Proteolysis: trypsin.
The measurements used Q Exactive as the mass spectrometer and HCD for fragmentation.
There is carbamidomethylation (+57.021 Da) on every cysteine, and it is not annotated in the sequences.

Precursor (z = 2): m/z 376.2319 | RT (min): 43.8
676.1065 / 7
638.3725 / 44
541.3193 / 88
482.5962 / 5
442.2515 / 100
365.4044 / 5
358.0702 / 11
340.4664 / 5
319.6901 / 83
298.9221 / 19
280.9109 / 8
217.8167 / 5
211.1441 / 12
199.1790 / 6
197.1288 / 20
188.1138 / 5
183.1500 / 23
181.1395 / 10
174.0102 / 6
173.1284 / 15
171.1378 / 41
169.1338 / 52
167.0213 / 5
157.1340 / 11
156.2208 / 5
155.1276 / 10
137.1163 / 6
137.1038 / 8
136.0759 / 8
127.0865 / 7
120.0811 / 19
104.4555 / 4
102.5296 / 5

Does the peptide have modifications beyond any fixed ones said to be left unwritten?
Yes, specifically a heavy SILAC label on R7.

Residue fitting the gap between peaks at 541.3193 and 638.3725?
For a gap of 97.0532, the match is proline (P), with residue mass 97.0528.

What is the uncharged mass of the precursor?
With 1.00728 as the proton mass, (m/z − 1.00728) × 2 = 750.449 Da.

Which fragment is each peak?
181.1395 y1, 442.2515 y4, 541.3193 y5, 638.3725 y6, 319.6901 y6++, 211.1441 b2, 183.1500 a2, 169.1338 int. PV-CO, 197.1288 int. PV, 120.0811 imm F

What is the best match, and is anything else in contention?
1) LPVGGFR[Label:13C(6)] - 98%